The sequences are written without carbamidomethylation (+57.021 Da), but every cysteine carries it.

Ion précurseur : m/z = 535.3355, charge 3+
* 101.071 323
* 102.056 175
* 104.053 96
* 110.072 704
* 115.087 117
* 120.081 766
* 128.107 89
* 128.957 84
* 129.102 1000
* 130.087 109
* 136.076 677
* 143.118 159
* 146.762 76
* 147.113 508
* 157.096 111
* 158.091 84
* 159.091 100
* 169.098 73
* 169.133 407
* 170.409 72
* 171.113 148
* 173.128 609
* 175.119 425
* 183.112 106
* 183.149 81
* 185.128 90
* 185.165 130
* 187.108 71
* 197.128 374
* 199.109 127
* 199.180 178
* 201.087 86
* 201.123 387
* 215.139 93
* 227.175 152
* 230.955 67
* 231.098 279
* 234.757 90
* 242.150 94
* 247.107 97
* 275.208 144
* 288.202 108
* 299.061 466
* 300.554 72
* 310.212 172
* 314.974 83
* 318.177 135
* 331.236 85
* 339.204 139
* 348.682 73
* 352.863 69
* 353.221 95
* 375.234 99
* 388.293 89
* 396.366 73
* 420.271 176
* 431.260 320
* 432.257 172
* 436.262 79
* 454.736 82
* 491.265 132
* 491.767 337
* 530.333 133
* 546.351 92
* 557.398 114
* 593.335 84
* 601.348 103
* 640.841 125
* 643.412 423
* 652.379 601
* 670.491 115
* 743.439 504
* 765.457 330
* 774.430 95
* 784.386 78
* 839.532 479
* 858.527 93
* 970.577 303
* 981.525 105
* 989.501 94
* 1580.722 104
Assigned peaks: 101.071 (Q immonium) | 129.102 (y1-H2O) | 130.087 (y1-NH3) | 147.113 (y1) | 169.098 (b3-NH3^2) | 318.177 (y3) | 420.271 (y8^2) | 431.260 (y4) | 530.333 (y5) | 643.412 (y6) | 652.379 (b6) | 765.457 (b7) | 839.532 (y8)
Rank 1: KPQLQGIPVLVLGNK 99%
Elemental formula: C74H130N20O19
Calculated mass: 1602.9821 Da
Mass error: +1.6 ppm
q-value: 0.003
Precursor neutral mass: 1602.985 Da
Residues whose order the peaks leave open: K1-G6, P8-V9, G13-N14

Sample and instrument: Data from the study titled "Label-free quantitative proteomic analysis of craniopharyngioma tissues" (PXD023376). The biological source of the sample is Homo sapiens. Protease used: trypsin. Instrument: Q Exactive Plus, HCD.